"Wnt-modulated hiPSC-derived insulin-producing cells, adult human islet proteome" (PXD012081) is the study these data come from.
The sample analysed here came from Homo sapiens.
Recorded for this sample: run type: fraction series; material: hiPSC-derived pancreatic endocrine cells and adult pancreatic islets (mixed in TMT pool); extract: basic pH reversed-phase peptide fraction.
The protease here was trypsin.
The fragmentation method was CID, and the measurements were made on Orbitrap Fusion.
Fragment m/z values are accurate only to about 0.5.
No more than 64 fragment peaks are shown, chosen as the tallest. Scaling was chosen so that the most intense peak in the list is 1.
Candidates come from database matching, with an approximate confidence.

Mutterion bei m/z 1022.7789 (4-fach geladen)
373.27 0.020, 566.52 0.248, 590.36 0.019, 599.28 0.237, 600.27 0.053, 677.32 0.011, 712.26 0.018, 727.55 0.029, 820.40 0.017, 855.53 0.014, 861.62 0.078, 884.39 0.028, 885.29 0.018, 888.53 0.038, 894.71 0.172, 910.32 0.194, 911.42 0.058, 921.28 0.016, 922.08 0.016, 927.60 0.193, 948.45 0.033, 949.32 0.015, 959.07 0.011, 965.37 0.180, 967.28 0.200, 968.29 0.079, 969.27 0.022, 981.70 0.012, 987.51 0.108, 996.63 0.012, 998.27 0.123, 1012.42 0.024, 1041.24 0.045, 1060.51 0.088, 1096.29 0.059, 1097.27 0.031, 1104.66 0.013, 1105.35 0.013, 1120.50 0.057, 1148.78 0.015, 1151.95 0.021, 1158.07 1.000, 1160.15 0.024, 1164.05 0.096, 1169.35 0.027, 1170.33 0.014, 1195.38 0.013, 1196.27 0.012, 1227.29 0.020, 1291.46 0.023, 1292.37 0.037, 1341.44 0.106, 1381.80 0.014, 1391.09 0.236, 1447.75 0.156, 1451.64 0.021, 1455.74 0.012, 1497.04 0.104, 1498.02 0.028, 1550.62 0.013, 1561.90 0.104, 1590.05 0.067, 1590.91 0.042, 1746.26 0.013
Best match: (tmt)-SC(cam)LSPK(tmt)PPQGQEQQGQEDEVVLVEGPTLPETPR 0.99
Modifications: a TMT 6/10/11-plex tag on the N-terminus, carbamidomethylation on C2 and a TMT 6/10/11-plex tag on K6; Calculated mass: 4087.0938 Da; Precursor mass error: -1.8 ppm; Bond coverage: 13 of 32; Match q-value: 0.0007; Residues the ladder does not order: S1-K6, P7-Q9, G10-E12, G15-E17, E19-V20, L22-V23, P26-L28, P29-R33
Annotation:
566.52: b6++
599.28: y5+
600.27: y5+ M+1
727.55: b9++
884.39: b12++
910.32: y8+
911.42: y8+ M+1
948.45: b13++
967.28: y9+
968.29: y9+ M+1
1012.42: b14++
1096.29: y10+
1097.27: y10+ M+1
1151.95: y21-H2O++
1169.35: b17++
1227.29: b18++
1341.44: b20++
1391.09: b21++
1497.04: b23++
1590.05: b25++